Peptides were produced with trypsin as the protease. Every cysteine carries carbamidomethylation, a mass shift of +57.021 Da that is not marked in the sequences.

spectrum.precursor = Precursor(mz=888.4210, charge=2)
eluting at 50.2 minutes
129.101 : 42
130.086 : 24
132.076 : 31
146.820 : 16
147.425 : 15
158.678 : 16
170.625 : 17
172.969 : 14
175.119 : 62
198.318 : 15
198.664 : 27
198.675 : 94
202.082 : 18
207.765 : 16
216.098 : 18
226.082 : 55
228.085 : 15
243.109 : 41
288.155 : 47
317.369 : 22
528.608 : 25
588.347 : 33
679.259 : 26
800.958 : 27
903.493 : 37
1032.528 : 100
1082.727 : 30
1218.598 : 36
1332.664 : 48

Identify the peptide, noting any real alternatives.
NQNSNWEESVTNVVR [secure, 99%]

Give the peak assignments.
175.119: y1, 202.082: NS internal, 216.098: TN internal, 226.082: b2-NH3, 243.109: b2, 288.155: SVT internal, 588.347: y5, 903.493: y8, 1032.528: y9, 1218.598: y10, 1332.664: y11

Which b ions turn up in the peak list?
b2.

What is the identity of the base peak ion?
Ion: y9. m/z: 1032.528. Corresponds to the last 9 residues (EESVTNVVR), charge 1+.